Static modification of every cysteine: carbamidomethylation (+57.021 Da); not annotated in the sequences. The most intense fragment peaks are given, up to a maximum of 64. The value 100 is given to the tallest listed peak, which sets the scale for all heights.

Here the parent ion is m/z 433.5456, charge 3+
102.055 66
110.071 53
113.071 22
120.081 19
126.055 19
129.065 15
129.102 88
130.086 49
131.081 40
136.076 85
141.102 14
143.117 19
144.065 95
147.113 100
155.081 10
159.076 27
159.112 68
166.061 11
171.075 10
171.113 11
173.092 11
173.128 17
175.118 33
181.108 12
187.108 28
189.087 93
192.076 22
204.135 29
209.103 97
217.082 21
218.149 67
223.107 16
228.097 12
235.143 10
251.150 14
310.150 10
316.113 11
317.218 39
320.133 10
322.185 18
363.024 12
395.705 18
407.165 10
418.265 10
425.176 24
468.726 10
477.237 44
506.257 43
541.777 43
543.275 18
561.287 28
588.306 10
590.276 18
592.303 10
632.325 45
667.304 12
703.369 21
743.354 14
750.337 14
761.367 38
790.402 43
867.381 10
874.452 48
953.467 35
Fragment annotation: y(1) = 147.113 | y(2) = 218.149 | y(3) = 317.218 | y(3)++ = 159.112 | y(5) = 561.287 | y(6) = 632.325 | y(7) = 761.367 | y(8) = 874.452 | y(9)++ = 506.257 | y(10)++ = 541.777 | y(11)++ = 592.303 | b(2) = 217.082 | b(4) = 425.176 | b(6) = 667.304 | b(8) = 867.381 | y(1)-H2O = 129.102 | y(1)-NH3 = 130.086 | y(5)-H2O = 543.275 | y(7)-H2O = 743.354 | b(4)-H2O = 407.165 | a(2) = 189.087 | int. VA-CO = 143.117 | int. TA-H2O = 155.081 | int. VA = 171.113 | int. TA = 173.092 | int. AH-CO = 181.108 | int. AH = 209.103 | int. HI = 251.150 | int. TAH = 310.150 | int. AED = 316.113 | int. AHI = 322.185 | Imm-E = 102.055 | Imm-H = 110.071
Leading candidate: DTAHIEAEDVAK
ID confidence: very high
Elemental formula: C54H87N15O22; Mass error: -0.0 ppm; Matched intensity: 61%

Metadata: The sample was prepared from Marchantia polymorpha. Recorded for this sample: run type: fraction series; material: thallus with rhizoids; pooled conditions: Tak-1, Tak-2, Mpfer-1, Mpmri-1; extract: strong cation exchange fractionation; fraction: SCX fraction 7. The enzyme used for digestion was trypsin. MS instrument: Q Exactive Plus | fragmentation: HCD.